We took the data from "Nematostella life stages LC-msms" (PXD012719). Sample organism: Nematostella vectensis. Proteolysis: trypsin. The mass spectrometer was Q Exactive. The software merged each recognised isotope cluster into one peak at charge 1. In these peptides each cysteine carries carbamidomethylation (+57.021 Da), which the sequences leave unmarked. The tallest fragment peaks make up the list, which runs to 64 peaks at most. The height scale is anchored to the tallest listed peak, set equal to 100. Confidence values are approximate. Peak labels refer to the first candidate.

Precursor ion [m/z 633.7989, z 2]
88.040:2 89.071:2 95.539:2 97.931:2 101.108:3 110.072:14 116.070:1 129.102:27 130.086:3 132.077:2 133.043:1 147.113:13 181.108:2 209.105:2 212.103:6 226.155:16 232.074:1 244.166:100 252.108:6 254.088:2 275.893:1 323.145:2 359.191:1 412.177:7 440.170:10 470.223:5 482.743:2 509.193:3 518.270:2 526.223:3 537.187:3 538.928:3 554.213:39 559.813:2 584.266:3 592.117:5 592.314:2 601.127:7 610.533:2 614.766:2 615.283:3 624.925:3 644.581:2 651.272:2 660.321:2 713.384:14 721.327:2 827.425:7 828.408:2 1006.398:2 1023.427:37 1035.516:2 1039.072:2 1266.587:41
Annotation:
147.113 → y1
244.166 → y2
359.191 → y3
713.384 → y7
827.425 → y8
482.743 → y9²⁺
1035.516 → y10
518.270 → y10²⁺
232.074 → b2
440.170 → b4
554.213 → b5
651.272 → b6
1023.427 → b10
129.102 → y1-H2O
130.086 → y1-NH3
226.155 → y2-H2O
537.187 → b5-NH3
1006.398 → b10-NH3
412.177 → a4
1266.587 → precursor
181.108 → AH-CO internal
209.105 → AH internal
212.103 → NP internal
252.108 → HN internal
323.145 → AHN internal
470.223 → PTGVD internal
88.040 → D immonium
101.108 → K immonium
110.072 → H immonium
133.043 → C(cam) immonium
Assignment: ACAHNPTGVDPK
Estimated probability: 0.99
Modified residues: only the fixed ones | Formula: C52H83N17O18S | Calculated mass: 1265.5823 Da | Precursor mass error: +0.8 ppm | Matched intensity: 87% | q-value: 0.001 | Organism: Nematostella vectensis